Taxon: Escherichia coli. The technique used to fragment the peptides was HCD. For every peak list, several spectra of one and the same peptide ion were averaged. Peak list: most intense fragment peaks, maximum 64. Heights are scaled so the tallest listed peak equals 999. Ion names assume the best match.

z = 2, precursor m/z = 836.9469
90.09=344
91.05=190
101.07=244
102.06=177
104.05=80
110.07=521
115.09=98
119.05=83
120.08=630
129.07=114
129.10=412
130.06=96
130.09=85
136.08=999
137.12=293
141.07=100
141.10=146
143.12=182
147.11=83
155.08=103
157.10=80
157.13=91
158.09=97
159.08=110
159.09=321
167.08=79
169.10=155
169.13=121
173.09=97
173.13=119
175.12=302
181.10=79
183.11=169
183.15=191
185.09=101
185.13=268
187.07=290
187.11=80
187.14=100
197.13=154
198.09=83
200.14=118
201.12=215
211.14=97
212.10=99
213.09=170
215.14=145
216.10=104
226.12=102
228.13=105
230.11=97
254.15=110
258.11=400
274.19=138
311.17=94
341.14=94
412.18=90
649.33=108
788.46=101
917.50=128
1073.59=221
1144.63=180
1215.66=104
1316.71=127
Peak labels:
258.11,b3+
175.12,y1+
187.07,b2+
1073.59,y10+
1144.63,y11+
102.06,immonium E
274.19,y2+
917.50,y8+
1316.71,y13+
159.08,a2+
228.13,AGV internal
1215.66,y12+
788.46,y7+
230.11,a3+
158.09,y1-NH3+
Potential peptides:
1) ADAVTAAGVEVAKSEVR: high
PTMs: none; Calculated monoisotopic mass: 1671.8792 Da; Intensity explained: 23%; Cleavages seen: 10 of 16; Source protein: Large ribosomal subunit protein bL9 (rplI, P0A7R1); Location: 100-116